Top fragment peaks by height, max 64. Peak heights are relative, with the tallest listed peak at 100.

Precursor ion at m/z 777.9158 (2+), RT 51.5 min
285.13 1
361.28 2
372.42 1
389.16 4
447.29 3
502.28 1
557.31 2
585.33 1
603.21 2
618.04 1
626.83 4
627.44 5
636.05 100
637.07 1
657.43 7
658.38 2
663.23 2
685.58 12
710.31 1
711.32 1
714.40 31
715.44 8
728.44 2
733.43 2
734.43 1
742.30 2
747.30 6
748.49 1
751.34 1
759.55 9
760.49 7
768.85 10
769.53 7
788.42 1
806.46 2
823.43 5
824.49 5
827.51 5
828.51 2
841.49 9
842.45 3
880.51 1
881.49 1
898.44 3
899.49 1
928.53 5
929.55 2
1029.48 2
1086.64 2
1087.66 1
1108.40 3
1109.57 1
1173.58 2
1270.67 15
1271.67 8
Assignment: ANVPSGTTIGPISNAR [very strong]
Mods: none | Calculated mass: 1553.8162 Da | Precursor error: +0.6 ppm | Matched intensity: 76% | Bonds covered: 8 of 15 | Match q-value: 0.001 | Protein: Probable M18 family aminopeptidase 2 (apeB, O51572) | Location: 366-381 | Observed mass: 1553.817 Da | Stretches of unproven order: A1-N2, P4-S5, G6-T7, P11-I12, S13-R16
Assigned peaks:
636.05  y13++
714.40  y7
1270.67  y13
685.58  y14++
768.85  precursor-H2O++
841.49  b9
715.44  y7 M+1
1271.67  y13 M+1
657.43  y6
823.43  b9-H2O
827.51  y8
928.53  y9
626.83  y13-H2O++
898.44  b10
447.29  y4
842.45  b9 M+1
1086.64  y11
733.43  y15-H2O++
728.44  b8
828.51  y8 M+1
929.55  y9 M+1
658.38  y6 M+1
1087.66  y11 M+1
899.49  b10 M+1

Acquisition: The specimen is from Borreliella burgdorferi. Cell lysate separated on 10-40% glycerol gradient into 20 fractions; filter-aided SDS/urea digestion with trypsin, C18 desalting; nanoAcquity BEH C18 nanoLC, LTQ Orbitrap Velos, top-10 data-dependent CID, label-free. The sample: run type: fraction series; strain: B31-5A4; material: cell lysate; medium: BSK-II medium; extract: glycerol gradient 10-40% fraction; fraction: fraction 7. Protease: trypsin. MS/MS on LTQ Orbitrap Velos, fragmentation by CID. MS2 resolution: low (0.5 m/z tolerance).